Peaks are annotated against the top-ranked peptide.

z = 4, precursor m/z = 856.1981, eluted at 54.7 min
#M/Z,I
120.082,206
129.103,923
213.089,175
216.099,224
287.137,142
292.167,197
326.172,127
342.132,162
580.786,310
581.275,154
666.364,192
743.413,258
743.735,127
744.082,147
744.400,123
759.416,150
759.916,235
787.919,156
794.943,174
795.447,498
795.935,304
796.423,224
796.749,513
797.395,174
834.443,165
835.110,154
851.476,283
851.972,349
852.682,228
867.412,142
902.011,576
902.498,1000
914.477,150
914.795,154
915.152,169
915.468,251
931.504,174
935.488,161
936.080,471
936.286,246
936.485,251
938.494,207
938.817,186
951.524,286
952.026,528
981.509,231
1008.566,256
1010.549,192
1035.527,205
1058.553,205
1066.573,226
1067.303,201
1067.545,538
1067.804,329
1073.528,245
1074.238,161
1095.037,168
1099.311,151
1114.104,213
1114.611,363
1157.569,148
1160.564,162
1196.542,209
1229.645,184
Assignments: y11 2+ at 666.364 | y13 2+ at 759.416 | y14 2+ at 794.943 | y15 2+ at 851.476 | y16 2+ at 902.011 | y17 2+ at 951.524 | y20 2+ at 1114.104 | b2 at 292.167 | y1-H2O at 129.103 | imm. F at 120.082 | y13 2+ isotope at 759.916 | y15 2+ isotope at 851.972 | y17 2+ isotope at 952.026 | y20 2+ isotope at 1114.611
What it could be:
- YKPDEFSVNDPDLVTLAVSHYIKALEMQAK (prob. 0.90)
Elemental formula: C155H241N37O48S
Calculated monoisotopic mass: 3420.7275 Da
Share of listed intensity explained: 28%
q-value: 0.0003
Protein's organism: Acididesulfobacillus acetoxydans
Precursor neutral mass: 3420.763 Da
Residues whose order the peaks leave open: Y1-K2, P3-D10, P11-L13, V18-S19, H20-K30

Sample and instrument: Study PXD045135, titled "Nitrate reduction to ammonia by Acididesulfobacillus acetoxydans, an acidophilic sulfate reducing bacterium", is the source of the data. The specimen is from Acididesulfobacillus acetoxydans. Cleavage enzyme: trypsin. The instrument in this experiment was Orbitrap Exploris 480; ions were fragmented by HCD.